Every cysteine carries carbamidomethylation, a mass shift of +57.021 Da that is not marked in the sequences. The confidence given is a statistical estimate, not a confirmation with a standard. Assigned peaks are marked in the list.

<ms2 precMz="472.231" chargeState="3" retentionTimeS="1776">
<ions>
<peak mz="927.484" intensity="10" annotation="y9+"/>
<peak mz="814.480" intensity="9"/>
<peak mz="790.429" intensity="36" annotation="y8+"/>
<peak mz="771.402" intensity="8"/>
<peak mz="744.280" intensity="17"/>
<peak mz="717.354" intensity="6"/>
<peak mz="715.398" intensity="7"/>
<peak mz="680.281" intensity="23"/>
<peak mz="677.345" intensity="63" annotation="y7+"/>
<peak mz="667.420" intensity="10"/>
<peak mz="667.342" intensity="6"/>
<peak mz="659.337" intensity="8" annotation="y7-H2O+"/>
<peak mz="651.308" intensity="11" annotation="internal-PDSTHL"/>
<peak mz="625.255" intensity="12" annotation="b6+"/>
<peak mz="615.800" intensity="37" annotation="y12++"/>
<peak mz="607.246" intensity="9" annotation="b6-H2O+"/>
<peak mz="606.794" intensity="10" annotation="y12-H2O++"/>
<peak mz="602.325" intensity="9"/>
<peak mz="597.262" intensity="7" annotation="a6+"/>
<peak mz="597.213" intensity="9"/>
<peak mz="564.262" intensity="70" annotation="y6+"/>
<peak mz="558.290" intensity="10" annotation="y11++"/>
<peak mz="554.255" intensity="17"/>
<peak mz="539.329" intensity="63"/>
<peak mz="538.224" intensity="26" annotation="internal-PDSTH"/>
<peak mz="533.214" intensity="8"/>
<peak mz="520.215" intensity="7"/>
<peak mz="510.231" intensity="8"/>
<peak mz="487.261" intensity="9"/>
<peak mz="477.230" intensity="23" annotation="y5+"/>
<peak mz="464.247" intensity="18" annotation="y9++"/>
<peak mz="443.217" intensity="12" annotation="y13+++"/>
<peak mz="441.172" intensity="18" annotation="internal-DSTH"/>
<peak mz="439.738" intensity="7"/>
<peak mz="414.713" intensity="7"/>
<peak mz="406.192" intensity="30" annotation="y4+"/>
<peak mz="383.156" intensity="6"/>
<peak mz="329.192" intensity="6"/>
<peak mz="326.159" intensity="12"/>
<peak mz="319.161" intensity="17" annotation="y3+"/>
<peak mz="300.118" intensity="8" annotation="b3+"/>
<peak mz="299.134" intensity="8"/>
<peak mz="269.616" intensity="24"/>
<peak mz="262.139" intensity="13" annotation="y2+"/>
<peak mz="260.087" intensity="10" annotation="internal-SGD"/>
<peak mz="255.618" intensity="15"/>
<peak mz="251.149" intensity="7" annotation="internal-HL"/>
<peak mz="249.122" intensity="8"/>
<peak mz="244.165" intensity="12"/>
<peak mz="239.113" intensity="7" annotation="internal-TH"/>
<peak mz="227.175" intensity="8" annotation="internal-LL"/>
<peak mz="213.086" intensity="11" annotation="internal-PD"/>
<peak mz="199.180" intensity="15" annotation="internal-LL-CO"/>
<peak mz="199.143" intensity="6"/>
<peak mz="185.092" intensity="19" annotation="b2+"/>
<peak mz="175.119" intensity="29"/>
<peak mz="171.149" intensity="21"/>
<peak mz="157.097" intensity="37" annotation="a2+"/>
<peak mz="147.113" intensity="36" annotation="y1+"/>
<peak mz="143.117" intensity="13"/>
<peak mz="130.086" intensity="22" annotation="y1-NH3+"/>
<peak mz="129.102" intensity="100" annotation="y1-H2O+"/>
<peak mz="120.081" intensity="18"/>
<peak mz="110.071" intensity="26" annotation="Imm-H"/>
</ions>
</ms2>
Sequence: SPDSTHLLSASGDK (almost certain)
Chemical formula: C58H95N17O24
Bond coverage: 12 of 13
Taxon: Homo sapiens

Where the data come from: This one is from Homo sapiens. Experimental condition: clinical group: histologically normal; time: adult; material: platelets; extract: SDS-PAGE gel protein fractionation; method: gel fractionation, LTQ Orbitrap Elite; fraction: 10. Frag. method: HCD.